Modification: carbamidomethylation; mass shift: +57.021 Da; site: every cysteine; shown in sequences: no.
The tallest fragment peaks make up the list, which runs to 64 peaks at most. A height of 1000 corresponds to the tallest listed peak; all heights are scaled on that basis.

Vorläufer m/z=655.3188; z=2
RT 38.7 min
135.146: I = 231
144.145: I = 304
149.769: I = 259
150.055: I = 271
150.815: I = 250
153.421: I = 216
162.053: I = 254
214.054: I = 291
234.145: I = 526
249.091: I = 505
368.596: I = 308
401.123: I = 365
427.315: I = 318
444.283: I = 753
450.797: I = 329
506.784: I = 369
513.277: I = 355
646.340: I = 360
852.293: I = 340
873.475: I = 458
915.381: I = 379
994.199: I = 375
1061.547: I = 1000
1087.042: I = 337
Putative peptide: TM[Oxidation]STNISDPISK - 90%
Elemental formula: C53H92N14O22S
Explained intensity: 39%
Backbone bonds with an ion: 5 of 11
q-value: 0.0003
Protein: ATP-dependent 6-phosphofructokinase, putative (PBANKA_0919900, A0A509AK36)
Position in protein: 81-92
Annotation:
| m/z | ion |
|---|---|
| 234.145 | y2 |
| 249.091 | b2 |
| 444.283 | y4 |
| 646.340 | y6 |
| 873.475 | y8 |
| 1061.547 | y10 |

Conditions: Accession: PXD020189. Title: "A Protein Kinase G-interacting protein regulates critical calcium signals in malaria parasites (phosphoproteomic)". Species of origin: Plasmodium berghei ANKA. Experimental condition: strain: ANKA. Protein digestion was performed with trypsin. Mass spectrometer: Orbitrap Fusion Lumos.